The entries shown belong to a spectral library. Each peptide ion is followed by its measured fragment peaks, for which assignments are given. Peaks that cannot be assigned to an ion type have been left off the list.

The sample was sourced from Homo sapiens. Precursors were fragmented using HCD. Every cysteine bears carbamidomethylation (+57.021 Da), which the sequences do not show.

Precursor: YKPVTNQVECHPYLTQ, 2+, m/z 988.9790
<peaks>
110.071=38 Imm-H
136.076=37 Imm-Y
147.077=51 y1
248.124=52 y2
275.139=14 b2-NH3
292.165=71 b2
298.174=27 internal PVT
374.207=26 internal PYL
471.262=11 b4-NH3
475.253=11 internal PYLT
540.276=24 internal PVTNQ
621.323=100 y5
639.343=14 internal PVTNQV
834.889=24 y14-NH3(2+)
843.403=61 y14(2+)
907.442=28 y15(2+)
918.409=14 y7
1047.454=44 y8
1146.514=29 y9
1356.632=13 b11
1388.616=14 y11
1685.770=40 y14
</peaks>
How sure: confident, 99%